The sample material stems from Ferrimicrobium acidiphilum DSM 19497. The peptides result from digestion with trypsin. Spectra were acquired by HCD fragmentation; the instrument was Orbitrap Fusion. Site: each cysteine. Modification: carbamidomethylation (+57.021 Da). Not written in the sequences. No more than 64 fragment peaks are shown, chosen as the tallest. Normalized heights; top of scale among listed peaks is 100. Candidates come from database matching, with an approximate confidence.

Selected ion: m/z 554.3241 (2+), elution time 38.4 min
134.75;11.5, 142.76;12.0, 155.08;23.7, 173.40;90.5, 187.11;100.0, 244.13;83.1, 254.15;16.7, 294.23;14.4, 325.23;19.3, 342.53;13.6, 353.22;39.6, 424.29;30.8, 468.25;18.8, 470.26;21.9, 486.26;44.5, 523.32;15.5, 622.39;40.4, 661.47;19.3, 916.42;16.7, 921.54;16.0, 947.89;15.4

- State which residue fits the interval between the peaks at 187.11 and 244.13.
  Gap of 57.02 observed, consistent with residue mass 57.02 for glycine (G).

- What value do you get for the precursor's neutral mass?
  M = (m/z − 1.00728) × 2 = 1106.634 Da.

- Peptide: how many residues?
  12 amino acid residues.

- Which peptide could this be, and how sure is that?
  - GPVVVGIIEGPA | near certain

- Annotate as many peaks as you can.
  187.11 = y2, 244.13 = y3, 486.26 = y5, 622.39 = b7, 353.22 = b4, 155.08 = b2, 325.23 = a4, 468.25 = y5-H2O, 254.15 = b3, 921.54 = b10

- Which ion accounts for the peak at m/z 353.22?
  The ion at m/z 353.22 is b4, corresponding to the first 4 residues (GPVV), charge 1+.

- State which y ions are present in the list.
  y2, y3 and y5.